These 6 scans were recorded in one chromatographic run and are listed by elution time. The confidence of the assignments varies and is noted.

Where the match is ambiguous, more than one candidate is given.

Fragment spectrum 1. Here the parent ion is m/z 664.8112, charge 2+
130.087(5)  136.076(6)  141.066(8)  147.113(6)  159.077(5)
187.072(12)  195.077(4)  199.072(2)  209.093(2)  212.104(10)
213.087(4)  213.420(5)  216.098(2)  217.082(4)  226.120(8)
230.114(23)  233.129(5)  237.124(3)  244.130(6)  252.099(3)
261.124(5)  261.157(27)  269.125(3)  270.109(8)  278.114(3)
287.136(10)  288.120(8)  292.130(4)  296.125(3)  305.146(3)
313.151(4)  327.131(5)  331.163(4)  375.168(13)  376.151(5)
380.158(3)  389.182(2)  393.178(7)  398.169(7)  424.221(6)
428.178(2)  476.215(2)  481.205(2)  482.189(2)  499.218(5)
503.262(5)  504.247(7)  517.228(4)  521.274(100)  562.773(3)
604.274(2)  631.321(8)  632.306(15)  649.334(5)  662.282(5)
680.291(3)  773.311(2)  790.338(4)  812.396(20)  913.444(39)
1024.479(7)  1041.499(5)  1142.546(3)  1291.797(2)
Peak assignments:
147.113: y1+ +K
261.157: y2+ +N
424.221: y3+ +Y
521.274: y4+ +P
649.334: y5+ +Q
812.396: y6+ +Y
913.444: y7+ +T
1041.499: y8+ +Q
1142.546: y9+ +T
187.072: b2+ +AD
288.120: b3+ +T
517.228: b5+ +QT
680.291: b6+ +Y
130.087: y1-NH3+
244.130: y2-NH3+
503.262: y4-H2O+
504.247: y4-NH3+
632.306: y5-NH3+
1024.479: y8-NH3+
562.773: y9-H2O++
270.109: b3-H2O+
398.169: b4-H2O+
499.218: b5-H2O+
662.282: b6-H2O+
790.338: b7-H2O+
159.077: a2+
199.072: DT-H2O internal
212.104: TQ-H2O internal
217.082: DT internal
226.120: QP internal
230.114: TQ internal
233.129: PY-CO internal
261.124: PY internal
278.114: YN internal
292.130: YQ internal
313.151: TQT-H2O internal
331.163: TQT internal
375.168: PYN internal
389.182: YQP internal
393.178: QTY internal
136.076: Imm-Y
Ranked matches:
- ADTQTYQPYNK [0.99]

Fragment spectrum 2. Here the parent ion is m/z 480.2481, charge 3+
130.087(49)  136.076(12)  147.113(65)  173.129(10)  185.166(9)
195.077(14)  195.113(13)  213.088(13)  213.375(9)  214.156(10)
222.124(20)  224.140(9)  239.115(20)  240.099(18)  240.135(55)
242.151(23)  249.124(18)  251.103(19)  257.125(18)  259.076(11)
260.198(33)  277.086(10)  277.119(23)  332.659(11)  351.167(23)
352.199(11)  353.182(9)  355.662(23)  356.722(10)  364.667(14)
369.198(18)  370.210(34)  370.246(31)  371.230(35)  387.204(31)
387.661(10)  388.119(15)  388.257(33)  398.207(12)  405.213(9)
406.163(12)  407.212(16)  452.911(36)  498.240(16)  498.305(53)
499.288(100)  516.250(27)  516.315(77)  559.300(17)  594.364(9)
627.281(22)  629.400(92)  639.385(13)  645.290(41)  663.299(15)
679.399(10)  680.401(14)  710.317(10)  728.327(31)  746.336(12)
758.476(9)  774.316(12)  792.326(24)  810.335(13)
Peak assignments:
147.113: y1+ +K
260.198: y2+ +I
388.257: y3+ +Q
516.315: y4+ +Q
629.400: y5+ +I
405.213: b3+ +EKF
663.299: b5+ +EE
810.335: b6+ +M[+15.9949]
130.087: y1-NH3+
370.246: y3-H2O+
371.230: y3-NH3+
498.305: y4-H2O+
499.288: y4-NH3+
240.135: b2-H2O+
387.204: b3-H2O+
516.250: b4-H2O+
645.290: b5-H2O+
746.336: b6-CH4SO+
792.326: b6-H2O+
214.156: IQ-CO internal
242.151: IQ internal
249.124: FE-CO internal
257.125: QQ internal
259.076: EM[+15.9949]-H2O internal
277.086: EM[+15.9949] internal
277.119: FE internal
370.210: IQQ internal
406.163: FEE internal
Ranked matches:
- EKFEEM[+15.9949]IQQIK [0.99]

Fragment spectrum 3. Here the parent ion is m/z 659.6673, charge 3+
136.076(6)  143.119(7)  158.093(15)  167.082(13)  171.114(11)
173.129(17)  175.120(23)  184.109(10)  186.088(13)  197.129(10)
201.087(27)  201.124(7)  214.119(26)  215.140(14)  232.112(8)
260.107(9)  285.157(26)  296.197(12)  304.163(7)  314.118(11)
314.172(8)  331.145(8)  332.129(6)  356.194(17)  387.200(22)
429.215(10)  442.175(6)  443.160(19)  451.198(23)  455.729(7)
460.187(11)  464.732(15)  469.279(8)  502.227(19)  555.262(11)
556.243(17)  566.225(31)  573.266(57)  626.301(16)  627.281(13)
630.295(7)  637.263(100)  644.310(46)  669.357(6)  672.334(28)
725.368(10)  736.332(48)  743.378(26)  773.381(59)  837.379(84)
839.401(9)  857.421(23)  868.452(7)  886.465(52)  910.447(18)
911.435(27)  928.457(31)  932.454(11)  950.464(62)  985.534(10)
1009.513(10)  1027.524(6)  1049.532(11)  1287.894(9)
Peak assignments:
175.120: y1+ +R
304.163: y2+ +E
451.198: y3+ +M[+15.9949]
566.225: y4+ +D
637.263: y5+ +A
736.332: y6+ +V
837.379: y7+ +T
950.464: y8+ +L
1049.532: y9+ +V
260.107: b2+ +QM
331.145: b3+ +A
460.187: b4+ +E
573.266: b5+ +I
644.310: b6+ +A
743.378: b7+ +V
857.421: b8+ +N
928.457: b9+ +A
1027.524: b10+ +V
158.093: y1-NH3+
387.200: y3-CH4SO+
502.227: y4-CH4SO+
672.334: y6-CH4SO+
773.381: y7-CH4SO+
886.465: y8-CH4SO+
932.454: y8-H2O+
985.534: y9-CH4SO+
314.118: b3-NH3+
442.175: b4-H2O+
443.160: b4-NH3+
555.262: b5-H2O+
556.243: b5-NH3+
626.301: b6-H2O+
627.281: b6-NH3+
725.368: b7-H2O+
910.447: b9-H2O+
911.435: b9-NH3+
1009.513: b10-H2O+
232.112: a2+
143.119: AV-CO internal
171.114: AV internal
173.129: TV-CO internal
186.088: NA internal
197.129: LT-H2O internal
201.087: AE internal
201.124: TV internal
214.119: VN internal
215.140: LT internal
285.157: AVN internal
314.172: AEI internal
332.129: MAE internal
356.194: AVNA internal
Ranked matches:
- QMAEIAVNAVLTVADM[+15.9949]ER [0.99]

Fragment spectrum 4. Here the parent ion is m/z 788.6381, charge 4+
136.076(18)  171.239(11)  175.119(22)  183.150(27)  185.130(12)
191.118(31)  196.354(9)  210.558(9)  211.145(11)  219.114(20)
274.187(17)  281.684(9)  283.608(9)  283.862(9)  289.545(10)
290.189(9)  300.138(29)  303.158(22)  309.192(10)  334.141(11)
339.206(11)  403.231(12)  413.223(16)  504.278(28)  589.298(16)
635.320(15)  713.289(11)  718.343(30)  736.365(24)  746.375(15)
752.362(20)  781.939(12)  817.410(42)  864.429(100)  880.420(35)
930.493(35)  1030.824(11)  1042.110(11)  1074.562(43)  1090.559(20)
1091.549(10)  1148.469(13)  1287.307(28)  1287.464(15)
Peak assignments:
175.119: y1+ +R
274.187: y2+ +V
403.231: y3+ +E
504.278: y4+ +T
635.320: y5+ +M
736.365: y6+ +T
864.429: y7+ +Q
1074.562: y9+ +PI
219.114: b2+ +AF
589.298: b6+
718.343: b7+ +E
817.410: b8+ +V
930.493: b9+ +I
191.118: a2+
183.150: IP-CO internal
185.130: AL internal
211.145: IP internal
300.138: PMA internal
334.141: FAD internal
339.206: PIQ internal
413.223: IPMA internal
Ranked matches:
- AFADALEVIPMALSENSGM[+15.9949]NPIQTMTEVR [0.50]
- AFADALEVIPM[+15.9949]ALSENSGMNPIQTMTEVR [0.40]

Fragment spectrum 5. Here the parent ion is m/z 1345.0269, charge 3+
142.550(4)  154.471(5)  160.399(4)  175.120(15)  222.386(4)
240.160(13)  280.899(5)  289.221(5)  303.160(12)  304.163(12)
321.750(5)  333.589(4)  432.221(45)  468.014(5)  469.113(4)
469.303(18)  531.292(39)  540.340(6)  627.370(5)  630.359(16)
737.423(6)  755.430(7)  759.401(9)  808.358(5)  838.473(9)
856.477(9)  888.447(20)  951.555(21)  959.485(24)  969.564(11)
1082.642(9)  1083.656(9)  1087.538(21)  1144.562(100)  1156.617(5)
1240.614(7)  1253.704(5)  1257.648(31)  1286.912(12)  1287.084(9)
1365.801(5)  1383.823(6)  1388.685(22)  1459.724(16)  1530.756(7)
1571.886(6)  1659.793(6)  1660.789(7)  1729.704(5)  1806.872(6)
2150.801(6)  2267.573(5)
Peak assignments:
175.120: y1+ +R
304.163: y2+ +E
432.221: y3+ +Q
531.292: y4+ +V
630.359: y5+ +V
759.401: y6+ +E
888.447: y7+ +E
959.485: y8+ +A
1087.538: y9+ +Q
1144.562: y10+ +G
1257.648: y11+ +L
1388.685: y12+ +M
1459.724: y13+ +A
1530.756: y14+ +A
1659.793: y15+ +E
1806.872: y16+ +F
1383.823: b14+
1240.614: y11-NH3+
627.370: b13-NH3++
1660.789: y15+ 13C
Ranked matches:
- RIAKASGATILSTLANLEGEETFEAAMLGQAEEVVQER [0.90]

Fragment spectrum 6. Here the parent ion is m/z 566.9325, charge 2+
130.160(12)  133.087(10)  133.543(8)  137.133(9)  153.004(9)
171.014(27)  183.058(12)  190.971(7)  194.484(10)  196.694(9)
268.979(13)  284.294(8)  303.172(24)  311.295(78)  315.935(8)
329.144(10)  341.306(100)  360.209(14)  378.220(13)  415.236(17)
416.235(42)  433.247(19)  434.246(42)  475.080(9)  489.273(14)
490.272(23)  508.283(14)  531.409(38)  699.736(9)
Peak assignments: none made
Ranked matches: not identified

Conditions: Sample organism: Homo sapiens. Digestion was done with trypsin. Acquired on Q Exactive HF with HCD.